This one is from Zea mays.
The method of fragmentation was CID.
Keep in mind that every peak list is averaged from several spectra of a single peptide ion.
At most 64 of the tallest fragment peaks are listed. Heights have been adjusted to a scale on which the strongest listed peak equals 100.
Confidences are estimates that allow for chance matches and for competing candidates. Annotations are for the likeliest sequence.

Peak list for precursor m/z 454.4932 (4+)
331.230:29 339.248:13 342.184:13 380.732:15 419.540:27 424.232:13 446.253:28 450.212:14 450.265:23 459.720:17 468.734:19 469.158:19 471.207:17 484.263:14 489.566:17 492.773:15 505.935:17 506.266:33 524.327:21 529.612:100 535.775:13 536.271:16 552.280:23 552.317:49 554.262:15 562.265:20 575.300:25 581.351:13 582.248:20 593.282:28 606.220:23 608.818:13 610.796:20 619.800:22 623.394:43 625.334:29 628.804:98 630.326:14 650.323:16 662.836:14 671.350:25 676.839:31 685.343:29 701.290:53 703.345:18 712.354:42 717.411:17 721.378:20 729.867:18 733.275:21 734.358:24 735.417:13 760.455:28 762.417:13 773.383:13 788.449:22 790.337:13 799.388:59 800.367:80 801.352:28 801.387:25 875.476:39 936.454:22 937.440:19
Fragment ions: y14(3+) 529.61, y7 799.39, y6 712.35, b12-NH3(2+) 676.84, y3 331.23, b12(2+) 685.34, y4 446.25, y5 575.30, int PIVHSH 671.35, b13-NH3(2+) 734.36, b5-H2O 552.28, y8 936.45, int SHED 469.16, y8(2+) 468.73, y13(3+) 505.94, y8-H2O(2+) 459.72, b6-NH3 650.32, b7-H2O 762.42, int ANR 342.18
Best candidate: EVANRPIVHSHEDLAK
Certainty: 99%
Mods: none; Formula: C78H127N25O25; Share of listed intensity explained: 33%; Residues whose order the peaks leave open: E1-V2, N4-V8, L14-K16